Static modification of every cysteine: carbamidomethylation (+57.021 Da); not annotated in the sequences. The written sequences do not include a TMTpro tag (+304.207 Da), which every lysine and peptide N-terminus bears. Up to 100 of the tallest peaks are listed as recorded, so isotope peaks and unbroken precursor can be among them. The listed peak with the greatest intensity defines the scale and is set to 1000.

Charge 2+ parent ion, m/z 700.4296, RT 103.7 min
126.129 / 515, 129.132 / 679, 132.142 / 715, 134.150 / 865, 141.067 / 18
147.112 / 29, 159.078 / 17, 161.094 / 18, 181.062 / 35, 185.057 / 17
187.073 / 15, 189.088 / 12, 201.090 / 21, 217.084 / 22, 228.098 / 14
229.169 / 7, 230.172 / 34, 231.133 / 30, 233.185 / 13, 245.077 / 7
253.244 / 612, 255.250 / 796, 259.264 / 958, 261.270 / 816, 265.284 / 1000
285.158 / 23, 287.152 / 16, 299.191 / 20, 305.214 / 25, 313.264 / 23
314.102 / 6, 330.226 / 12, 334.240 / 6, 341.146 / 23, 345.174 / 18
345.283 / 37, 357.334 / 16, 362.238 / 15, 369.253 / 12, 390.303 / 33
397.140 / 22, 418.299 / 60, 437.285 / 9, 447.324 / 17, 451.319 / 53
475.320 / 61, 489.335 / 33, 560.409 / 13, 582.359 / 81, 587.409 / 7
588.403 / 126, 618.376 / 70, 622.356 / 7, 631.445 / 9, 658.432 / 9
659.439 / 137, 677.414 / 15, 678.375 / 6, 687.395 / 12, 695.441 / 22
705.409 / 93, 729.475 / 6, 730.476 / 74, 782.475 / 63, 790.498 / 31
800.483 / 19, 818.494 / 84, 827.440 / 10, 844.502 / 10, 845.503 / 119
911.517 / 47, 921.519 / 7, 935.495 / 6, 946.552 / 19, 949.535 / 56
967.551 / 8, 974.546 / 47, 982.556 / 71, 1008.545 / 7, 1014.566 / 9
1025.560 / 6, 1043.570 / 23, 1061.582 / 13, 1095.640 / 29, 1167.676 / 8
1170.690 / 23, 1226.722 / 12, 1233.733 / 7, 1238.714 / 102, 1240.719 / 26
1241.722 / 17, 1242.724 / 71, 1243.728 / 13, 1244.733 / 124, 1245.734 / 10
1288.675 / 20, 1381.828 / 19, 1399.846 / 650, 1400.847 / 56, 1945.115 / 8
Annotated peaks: 451.32: y1 +K, 582.36: y2 +M, 695.44: y3 +I, 782.48: y4 +S, 911.52: y5 +E, 982.56: y6 +A, 418.30: b1 +L, 489.34: b2 +A, 618.38: b3 +E, 705.41: b4 +S, 818.49: b5 +I, 949.54: b6 +M, 687.40: b4-H2O, 800.48: b5-H2O, 390.30: a1, 677.41: a4, 790.50: a5, 1399.85: prec, 305.21: intact tag, 126.13: reporter ion, 129.13: reporter ion, 132.14: reporter ion, 134.15: reporter ion, 1400.85: prec M+1
Rank 1: LAESIMK
Confidence: 0.90
Modifications: only the fixed ones
Precursor error: +3.2 ppm
Matched intensity: 42%
Bond coverage: 6 of 6
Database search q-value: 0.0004
Peptide ends: one end was not made by the enzyme

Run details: Origin (species): Cricetulus griseus. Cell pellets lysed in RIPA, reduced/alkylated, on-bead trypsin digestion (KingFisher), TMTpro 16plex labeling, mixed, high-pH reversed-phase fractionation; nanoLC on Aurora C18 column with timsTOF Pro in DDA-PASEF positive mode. Proteins were cut into peptides with trypsin. For these measurements the instrument was timsTOF Pro.